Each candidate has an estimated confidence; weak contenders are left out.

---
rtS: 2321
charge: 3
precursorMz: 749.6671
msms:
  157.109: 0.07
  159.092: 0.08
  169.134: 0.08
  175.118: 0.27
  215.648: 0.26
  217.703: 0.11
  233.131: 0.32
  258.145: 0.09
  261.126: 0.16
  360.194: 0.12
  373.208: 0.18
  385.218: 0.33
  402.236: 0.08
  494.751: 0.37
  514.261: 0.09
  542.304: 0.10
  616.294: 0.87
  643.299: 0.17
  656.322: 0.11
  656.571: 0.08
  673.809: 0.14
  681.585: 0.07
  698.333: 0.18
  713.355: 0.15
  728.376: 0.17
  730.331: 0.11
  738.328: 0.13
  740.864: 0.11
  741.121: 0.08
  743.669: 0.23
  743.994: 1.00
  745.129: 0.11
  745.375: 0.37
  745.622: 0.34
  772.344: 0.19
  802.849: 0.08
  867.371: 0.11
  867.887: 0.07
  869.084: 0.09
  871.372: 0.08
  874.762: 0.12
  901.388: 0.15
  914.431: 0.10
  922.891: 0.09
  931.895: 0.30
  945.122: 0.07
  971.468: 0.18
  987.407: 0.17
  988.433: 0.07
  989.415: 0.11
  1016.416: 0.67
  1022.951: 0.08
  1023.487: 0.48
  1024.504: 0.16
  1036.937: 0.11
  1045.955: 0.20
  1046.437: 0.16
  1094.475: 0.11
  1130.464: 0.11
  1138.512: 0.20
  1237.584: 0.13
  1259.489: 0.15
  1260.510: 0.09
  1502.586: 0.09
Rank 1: RLDEEEEDNEGGEWERVR [very high, 99%]
Formula: C91H139N29O38 | Theoretical neutral mass: 2245.9836 Da | Share of listed intensity explained: 60% | Bond coverage: 13 of 17 | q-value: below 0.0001 | Source protein: Eukaryotic translation initiation factor 3 subunit C (Eif3c, Q8R1B4) | Taxon: Mus musculus
Peaks accounted for:
ion	m/z
y1-H2O	157.109
imm W	159.092
y1	175.118
y3^2	215.648
y5^2	373.208
b3	385.218
y8^2	494.751
b4	514.261
y4-NH3	542.304
y10^2	616.294
b5	643.299
y11^2	673.809
y5-NH3	728.376
y12^2	738.328
p-H2O^3	743.669
p-NH3^3	743.994
b6	772.344
y13^2	802.849
y14^2	867.371
b7	901.388
y15-H2O^2	922.891
y15^2	931.895
y8-NH3	971.468
b16^2	987.407
b8	1016.416
b17^2	1036.937
y17^2	1045.955
b9	1130.464
b10	1259.489
b13	1502.586

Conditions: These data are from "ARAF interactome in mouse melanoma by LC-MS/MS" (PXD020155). The sample was obtained from Mus musculus. Protease for the digest: trypsin. Precursors were fragmented using HCD; instrument: Q Exactive HF-X.